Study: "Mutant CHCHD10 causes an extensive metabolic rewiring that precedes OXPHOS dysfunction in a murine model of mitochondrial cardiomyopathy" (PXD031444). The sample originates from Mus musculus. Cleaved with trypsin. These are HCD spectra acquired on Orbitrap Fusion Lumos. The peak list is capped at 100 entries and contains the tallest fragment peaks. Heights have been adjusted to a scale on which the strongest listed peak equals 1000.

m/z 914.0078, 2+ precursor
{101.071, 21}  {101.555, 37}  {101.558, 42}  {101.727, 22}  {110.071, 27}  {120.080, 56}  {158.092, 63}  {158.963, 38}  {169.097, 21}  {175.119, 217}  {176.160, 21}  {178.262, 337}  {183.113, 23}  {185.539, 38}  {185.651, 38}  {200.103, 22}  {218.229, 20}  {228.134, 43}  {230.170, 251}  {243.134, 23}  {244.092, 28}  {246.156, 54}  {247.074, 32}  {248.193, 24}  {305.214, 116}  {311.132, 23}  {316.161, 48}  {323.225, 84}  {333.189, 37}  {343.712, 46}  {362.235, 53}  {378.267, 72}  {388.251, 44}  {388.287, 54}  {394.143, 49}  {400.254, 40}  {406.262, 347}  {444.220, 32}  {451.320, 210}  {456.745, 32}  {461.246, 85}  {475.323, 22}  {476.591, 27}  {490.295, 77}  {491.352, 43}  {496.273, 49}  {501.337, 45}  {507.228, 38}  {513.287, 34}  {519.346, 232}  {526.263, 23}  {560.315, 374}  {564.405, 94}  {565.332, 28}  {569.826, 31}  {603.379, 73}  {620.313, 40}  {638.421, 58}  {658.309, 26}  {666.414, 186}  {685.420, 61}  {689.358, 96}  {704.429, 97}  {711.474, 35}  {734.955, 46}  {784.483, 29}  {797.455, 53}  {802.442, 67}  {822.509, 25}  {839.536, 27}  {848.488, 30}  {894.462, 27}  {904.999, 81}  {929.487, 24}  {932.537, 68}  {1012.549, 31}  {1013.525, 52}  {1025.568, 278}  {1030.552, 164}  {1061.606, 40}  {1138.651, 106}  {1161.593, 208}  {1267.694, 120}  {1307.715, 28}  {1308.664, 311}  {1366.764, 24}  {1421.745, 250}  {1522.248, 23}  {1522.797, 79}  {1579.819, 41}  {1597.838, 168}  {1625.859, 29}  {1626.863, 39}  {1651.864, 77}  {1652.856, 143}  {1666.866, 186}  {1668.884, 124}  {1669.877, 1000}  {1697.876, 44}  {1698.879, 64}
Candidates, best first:
1. (tmtpro)-TIFMDLIEVQSAR, 99%
Modifications: a TMTpro tag on the N-terminus; Formula: C75[13C]7H136N18[15N]2O24S; Theoretical neutral mass: 1825.9933 Da; Share of listed intensity explained: 47%; Bond coverage: 11 of 12; Source protein: Peroxisomal acyl-coenzyme A oxidase 3 (Acox3, Q9EPL9); Position in protein: 372-384; Order taken from the database: D5-L6
Fragment matches: 101.07 immonium Q, 120.08 immonium F, 158.09 y1-NH3, 175.12 y1, 228.13 int. VQ, 243.13 int. IE, 246.16 y2, 247.07 int. MD, 305.21 whole tag, 316.16 y3-NH3, 333.19 y3, 378.27 a1, 394.14 int. FMD, 406.26 b1, 444.22 y4-NH3, 461.25 y4, 491.35 a2, 501.34 b2-H2O, 507.23 int. IFMD, 519.35 b2, 560.32 y5, 638.42 a3, 666.41 b3, 689.36 y6, 797.46 b4, 802.44 y7, 905.00 parent-H2O^2+, 1012.55 y9-H2O, 1013.53 y9-NH3, 1025.57 b6, 1030.55 y9, 1138.65 b7, 1161.59 y10, 1267.69 b8, 1308.66 y11, 1366.76 b9, 1421.75 y12